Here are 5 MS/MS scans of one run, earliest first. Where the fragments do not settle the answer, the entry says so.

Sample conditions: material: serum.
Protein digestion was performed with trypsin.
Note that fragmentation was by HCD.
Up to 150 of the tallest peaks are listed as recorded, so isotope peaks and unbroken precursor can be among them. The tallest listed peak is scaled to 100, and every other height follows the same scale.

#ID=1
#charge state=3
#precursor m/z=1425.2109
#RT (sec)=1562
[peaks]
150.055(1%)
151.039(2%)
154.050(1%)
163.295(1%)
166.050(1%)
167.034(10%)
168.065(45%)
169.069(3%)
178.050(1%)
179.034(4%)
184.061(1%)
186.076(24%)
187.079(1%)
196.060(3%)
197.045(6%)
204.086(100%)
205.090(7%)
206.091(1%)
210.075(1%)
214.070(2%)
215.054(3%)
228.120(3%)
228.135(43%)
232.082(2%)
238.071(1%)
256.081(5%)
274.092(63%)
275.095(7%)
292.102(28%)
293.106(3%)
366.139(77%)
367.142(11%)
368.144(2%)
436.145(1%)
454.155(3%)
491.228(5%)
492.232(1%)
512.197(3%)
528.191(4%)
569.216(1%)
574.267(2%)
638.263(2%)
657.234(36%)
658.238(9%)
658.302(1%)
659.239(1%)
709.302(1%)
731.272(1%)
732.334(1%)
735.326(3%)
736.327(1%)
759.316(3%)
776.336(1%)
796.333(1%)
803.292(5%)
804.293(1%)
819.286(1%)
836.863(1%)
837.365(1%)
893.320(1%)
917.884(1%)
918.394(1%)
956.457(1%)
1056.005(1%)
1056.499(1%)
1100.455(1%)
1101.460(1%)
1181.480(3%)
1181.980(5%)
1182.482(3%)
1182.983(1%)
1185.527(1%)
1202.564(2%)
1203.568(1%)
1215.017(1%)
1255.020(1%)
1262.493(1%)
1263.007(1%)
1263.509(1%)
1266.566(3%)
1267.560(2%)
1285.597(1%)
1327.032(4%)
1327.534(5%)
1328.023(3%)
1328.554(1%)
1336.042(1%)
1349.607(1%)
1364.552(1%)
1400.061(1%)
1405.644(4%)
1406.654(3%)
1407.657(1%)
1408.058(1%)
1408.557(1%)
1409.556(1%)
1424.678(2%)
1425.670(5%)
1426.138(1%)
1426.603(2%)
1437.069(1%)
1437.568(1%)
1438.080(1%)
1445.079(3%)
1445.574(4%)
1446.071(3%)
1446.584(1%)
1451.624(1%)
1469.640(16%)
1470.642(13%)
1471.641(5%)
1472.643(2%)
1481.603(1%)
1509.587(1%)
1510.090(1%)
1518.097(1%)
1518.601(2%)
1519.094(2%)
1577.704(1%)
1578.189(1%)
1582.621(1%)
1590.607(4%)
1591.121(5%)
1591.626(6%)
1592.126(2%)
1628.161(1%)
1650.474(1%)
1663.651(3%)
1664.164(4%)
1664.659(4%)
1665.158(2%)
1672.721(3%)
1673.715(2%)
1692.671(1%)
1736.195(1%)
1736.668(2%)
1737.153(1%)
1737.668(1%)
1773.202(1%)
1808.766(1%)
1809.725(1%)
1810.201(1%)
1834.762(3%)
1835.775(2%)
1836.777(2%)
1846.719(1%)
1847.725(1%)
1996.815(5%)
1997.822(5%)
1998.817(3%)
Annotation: 491.228 y4, 638.263 y5, 796.333 y7, 574.267 y5-CH4SO, 732.334 y7-CH4SO, 759.316 b7-NH3, 168.065 oxonium HexNAc-2H2O, 186.076 oxonium HexNAc-H2O, 204.086 oxonium HexNAc, 274.092 oxonium NeuAc-H2O, 292.102 oxonium NeuAc, 366.139 oxonium HexHexNAc, 512.197 oxonium HexHexNAcFuc, 528.191 oxonium Hex2HexNAc, 657.234 oxonium HexHexNAcNeuAc, 735.326 Y1^2, 836.863 Y2^2, 1266.566 Y0, 1469.640 Y1, 1672.721 Y2, 1834.762 Y3, 1996.815 Y4, 169.069 oxonium HexNAc-2H2O isotope, 187.079 oxonium HexNAc-H2O isotope, 205.090 oxonium HexNAc isotope, 206.091 oxonium HexNAc 2nd isotope, 275.095 oxonium NeuAc-H2O isotope, 293.106 oxonium NeuAc isotope, 367.142 oxonium HexHexNAc isotope, 368.144 oxonium HexHexNAc 2nd isotope, 492.232 y4 isotope, 658.238 oxonium HexHexNAcNeuAc isotope, 659.239 oxonium HexHexNAcNeuAc 2nd isotope, 837.365 Y2^2 isotope, 1267.560 Y0 isotope, 1470.642 Y1 isotope, 1471.641 Y1 2nd isotope, 1472.643 Y1 3rd isotope, 1673.715 Y2 isotope, 1835.775 Y3 isotope, 1836.777 Y3 2nd isotope, 1997.822 Y4 isotope, 1998.817 Y4 2nd isotope
Candidates: {"LGN[Glycan:HexNAc5Hex6Fuc1NeuAc3]WSAM[Oxidation]PSC[Carbamidomethyl]K": "highly likely, 90%"}
Modifications: an N-glycan of composition HexNAc5Hex6Fuc1NeuAc3 on N3, oxidation on M7 and carbamidomethylation on C10
Molecular formula: C168H269N23O100S2
Calculated mass: 4272.6112 Da
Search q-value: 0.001

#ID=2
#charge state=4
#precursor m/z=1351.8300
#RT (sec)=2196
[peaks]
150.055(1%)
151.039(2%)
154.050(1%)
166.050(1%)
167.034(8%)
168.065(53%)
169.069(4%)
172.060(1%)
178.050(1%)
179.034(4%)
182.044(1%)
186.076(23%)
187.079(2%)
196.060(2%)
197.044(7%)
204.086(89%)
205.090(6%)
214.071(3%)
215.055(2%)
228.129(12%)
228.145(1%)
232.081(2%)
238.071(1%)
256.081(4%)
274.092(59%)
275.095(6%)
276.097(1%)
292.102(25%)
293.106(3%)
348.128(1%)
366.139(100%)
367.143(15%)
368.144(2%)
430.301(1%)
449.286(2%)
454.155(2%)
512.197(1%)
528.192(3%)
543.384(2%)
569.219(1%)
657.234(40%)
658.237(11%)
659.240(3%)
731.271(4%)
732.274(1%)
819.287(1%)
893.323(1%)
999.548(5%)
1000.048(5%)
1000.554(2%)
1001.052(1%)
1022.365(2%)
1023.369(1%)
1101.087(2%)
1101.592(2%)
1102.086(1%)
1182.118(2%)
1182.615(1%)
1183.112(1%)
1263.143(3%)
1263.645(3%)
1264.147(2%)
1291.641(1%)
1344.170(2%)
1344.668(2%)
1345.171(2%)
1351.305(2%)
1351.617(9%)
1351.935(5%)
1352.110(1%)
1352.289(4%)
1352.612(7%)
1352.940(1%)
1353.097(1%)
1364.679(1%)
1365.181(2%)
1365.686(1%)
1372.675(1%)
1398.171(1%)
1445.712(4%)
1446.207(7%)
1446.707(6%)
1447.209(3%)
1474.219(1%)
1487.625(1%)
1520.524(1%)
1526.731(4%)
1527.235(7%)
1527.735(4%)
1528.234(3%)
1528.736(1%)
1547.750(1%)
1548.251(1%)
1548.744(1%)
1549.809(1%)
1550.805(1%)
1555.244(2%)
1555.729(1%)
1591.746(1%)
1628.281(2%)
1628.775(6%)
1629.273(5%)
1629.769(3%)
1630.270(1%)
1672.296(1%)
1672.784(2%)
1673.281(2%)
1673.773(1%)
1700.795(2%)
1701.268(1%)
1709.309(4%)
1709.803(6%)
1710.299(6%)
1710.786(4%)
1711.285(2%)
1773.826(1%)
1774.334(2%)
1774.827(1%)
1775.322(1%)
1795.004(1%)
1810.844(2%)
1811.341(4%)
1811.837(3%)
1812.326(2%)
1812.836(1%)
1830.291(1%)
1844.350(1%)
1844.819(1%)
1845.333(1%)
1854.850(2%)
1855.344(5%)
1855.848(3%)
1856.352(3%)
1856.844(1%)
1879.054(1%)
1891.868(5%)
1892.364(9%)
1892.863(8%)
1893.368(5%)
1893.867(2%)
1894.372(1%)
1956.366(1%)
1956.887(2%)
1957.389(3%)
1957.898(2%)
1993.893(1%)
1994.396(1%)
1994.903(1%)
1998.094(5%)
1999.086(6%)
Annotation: no ion series assigned
Candidates: unidentified

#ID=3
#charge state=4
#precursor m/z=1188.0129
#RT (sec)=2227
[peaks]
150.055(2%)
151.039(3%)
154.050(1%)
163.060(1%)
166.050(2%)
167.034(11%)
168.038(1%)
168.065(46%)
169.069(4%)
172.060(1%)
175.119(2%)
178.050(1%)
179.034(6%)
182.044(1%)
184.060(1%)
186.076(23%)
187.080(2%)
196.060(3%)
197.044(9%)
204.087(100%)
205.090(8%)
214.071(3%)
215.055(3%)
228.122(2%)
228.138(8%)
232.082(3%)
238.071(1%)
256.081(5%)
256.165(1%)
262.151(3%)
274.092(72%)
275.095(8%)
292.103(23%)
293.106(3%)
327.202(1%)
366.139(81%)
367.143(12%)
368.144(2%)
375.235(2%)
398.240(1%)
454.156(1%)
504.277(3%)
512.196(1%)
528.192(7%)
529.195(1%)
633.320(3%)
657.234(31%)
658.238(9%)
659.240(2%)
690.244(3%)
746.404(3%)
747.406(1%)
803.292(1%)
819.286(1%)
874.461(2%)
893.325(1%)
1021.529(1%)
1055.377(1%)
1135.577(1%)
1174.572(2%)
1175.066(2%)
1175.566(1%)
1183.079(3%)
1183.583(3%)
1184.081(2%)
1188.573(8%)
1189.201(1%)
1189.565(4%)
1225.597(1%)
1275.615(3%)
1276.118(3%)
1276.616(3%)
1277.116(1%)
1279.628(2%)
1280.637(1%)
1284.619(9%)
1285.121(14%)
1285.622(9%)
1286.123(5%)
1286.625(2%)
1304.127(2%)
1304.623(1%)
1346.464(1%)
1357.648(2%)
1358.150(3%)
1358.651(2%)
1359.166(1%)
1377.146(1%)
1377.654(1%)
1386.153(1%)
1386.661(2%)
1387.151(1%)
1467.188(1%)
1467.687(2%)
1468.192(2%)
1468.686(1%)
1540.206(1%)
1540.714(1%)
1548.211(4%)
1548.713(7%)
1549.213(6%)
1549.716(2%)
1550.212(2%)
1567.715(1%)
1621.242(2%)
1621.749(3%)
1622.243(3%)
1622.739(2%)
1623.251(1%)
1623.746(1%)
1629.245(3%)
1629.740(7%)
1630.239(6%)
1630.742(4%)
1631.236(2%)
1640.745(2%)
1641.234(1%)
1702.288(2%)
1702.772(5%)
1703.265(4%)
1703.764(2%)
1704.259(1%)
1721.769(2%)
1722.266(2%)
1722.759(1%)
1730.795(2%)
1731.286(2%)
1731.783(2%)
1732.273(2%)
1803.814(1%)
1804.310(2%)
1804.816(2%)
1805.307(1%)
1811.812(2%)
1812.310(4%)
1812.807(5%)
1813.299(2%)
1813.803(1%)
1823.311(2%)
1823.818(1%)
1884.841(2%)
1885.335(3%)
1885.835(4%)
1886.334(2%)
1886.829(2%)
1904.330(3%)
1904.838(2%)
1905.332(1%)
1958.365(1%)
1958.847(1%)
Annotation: 175.119 y1, 262.151 y2, 375.235 y3, 504.277 y4, 633.320 y5, 746.404 y6, 874.461 y7, 1021.529 y8, 1135.577 y9, 1279.628 y11, 256.165 b3, 327.202 b4, 398.240 b5, 1803.814 y16-NH3, 168.065 oxonium HexNAc-2H2O, 186.076 oxonium HexNAc-H2O, 204.087 oxonium HexNAc, 274.092 oxonium NeuAc-H2O, 292.103 oxonium NeuAc, 366.139 oxonium HexHexNAc, 512.196 oxonium HexHexNAcFuc, 528.192 oxonium Hex2HexNAc, 657.234 oxonium HexHexNAcNeuAc, 1183.079 Y0^2, 1284.619 Y1^2, 1357.648 Y1+Fuc^2, 1386.153 Y2^2, 1467.188 Y3^2, 1548.211 Y4^2, 1629.245 Y5^2, 169.069 oxonium HexNAc-2H2O isotope, 187.080 oxonium HexNAc-H2O isotope, 205.090 oxonium HexNAc isotope, 275.095 oxonium NeuAc-H2O isotope, 293.106 oxonium NeuAc isotope, 367.143 oxonium HexHexNAc isotope, 368.144 oxonium HexHexNAc 2nd isotope, 529.195 oxonium Hex2HexNAc isotope, 658.238 oxonium HexHexNAcNeuAc isotope, 659.240 oxonium HexHexNAcNeuAc 2nd isotope, 747.406 y6 isotope, 1183.583 Y0^2 isotope, 1184.081 Y0^2 2nd isotope, 1280.637 y11 isotope, 1285.121 Y1^2 isotope, 1285.622 Y1^2 2nd isotope, 1286.123 Y1^2 3rd isotope, 1358.150 Y1+Fuc^2 isotope, 1358.651 Y1+Fuc^2 2nd isotope, 1386.661 Y2^2 isotope, 1387.151 Y2^2 2nd isotope, 1467.687 Y3^2 isotope, 1468.192 Y3^2 2nd isotope, 1468.686 Y3^2 3rd isotope, 1548.713 Y4^2 isotope, 1549.213 Y4^2 2nd isotope, 1549.716 Y4^2 3rd isotope, 1629.740 Y5^2 isotope, 1630.239 Y5^2 2nd isotope, 1630.742 Y5^2 3rd isotope, 1804.816 y16-NH3 isotope
Candidates: {"AALAAFNAQNNGSNFQLEEISR with an N-glycan of about 2384 Da, composition not settled": "highly likely, 90%"}

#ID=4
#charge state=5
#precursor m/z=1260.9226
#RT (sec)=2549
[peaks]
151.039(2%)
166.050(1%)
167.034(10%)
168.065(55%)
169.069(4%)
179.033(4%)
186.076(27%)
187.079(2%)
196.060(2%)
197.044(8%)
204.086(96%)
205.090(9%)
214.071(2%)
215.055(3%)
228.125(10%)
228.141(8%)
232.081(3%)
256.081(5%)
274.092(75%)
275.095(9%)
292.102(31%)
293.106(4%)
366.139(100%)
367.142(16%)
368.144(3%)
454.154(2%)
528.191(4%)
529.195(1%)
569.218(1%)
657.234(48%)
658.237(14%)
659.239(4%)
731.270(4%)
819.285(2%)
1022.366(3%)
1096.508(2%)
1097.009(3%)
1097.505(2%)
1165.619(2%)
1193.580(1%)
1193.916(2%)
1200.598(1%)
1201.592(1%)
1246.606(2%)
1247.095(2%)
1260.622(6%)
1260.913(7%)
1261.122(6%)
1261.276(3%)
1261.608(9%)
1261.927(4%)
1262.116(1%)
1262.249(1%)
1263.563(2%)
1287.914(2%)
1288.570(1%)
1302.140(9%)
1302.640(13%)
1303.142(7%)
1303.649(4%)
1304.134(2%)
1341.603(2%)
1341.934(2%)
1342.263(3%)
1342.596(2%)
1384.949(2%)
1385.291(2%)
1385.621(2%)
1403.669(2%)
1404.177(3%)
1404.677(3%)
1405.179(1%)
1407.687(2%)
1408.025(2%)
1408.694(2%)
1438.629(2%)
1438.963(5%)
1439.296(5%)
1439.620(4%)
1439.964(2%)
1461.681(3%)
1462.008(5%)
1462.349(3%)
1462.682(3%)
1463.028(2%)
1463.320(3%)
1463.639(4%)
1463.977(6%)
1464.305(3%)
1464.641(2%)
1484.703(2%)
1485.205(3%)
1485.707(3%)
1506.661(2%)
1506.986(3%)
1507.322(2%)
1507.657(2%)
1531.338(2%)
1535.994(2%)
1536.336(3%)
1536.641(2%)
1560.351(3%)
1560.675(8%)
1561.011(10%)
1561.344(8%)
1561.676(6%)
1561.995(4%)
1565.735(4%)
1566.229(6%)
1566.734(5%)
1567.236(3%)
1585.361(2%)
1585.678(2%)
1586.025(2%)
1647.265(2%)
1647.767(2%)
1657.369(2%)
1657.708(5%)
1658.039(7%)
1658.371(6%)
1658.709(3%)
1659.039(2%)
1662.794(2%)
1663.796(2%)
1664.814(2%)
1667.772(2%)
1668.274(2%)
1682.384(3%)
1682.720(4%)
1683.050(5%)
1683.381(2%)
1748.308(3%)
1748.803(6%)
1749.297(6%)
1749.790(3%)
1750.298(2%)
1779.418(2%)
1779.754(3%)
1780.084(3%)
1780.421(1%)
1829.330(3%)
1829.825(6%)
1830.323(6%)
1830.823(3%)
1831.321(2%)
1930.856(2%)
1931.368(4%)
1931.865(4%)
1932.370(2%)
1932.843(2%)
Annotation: no ion series assigned
Candidates: no peptide assigned

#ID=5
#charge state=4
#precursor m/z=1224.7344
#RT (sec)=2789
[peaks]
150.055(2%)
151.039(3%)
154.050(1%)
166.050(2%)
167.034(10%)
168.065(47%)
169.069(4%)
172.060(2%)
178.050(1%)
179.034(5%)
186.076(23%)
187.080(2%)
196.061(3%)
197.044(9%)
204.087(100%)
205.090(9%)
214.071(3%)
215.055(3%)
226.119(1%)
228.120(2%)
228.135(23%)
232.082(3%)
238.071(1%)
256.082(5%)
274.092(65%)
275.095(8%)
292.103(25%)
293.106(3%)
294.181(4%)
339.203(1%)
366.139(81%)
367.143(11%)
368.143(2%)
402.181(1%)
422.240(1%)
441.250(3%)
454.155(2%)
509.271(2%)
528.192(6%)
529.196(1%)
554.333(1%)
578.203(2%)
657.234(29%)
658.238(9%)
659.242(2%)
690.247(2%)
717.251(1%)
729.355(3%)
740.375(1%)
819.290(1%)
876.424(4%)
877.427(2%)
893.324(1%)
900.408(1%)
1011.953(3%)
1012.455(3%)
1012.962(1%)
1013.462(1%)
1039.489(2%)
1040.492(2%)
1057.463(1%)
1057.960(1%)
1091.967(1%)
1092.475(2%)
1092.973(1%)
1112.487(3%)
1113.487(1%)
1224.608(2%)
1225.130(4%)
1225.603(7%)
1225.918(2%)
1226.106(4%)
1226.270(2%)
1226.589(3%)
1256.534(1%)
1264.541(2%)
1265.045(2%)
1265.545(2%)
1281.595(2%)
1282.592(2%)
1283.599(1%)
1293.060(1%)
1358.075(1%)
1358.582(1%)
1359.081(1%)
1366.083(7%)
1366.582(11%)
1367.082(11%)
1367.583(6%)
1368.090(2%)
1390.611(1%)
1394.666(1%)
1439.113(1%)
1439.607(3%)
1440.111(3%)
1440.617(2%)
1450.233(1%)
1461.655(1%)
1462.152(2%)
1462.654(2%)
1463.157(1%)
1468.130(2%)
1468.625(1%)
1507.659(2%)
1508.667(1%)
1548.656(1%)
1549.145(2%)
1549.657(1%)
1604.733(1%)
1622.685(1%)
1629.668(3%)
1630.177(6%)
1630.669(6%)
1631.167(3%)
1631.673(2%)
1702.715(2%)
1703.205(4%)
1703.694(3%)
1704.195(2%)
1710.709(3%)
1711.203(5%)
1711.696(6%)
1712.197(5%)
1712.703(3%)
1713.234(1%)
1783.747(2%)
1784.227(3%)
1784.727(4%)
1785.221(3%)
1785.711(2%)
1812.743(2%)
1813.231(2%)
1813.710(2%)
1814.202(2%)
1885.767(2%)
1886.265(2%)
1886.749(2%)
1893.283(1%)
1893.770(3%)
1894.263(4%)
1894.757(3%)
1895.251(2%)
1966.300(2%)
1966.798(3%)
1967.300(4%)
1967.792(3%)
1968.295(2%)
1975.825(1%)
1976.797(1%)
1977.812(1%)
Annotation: no ion series assigned
Candidates: unassigned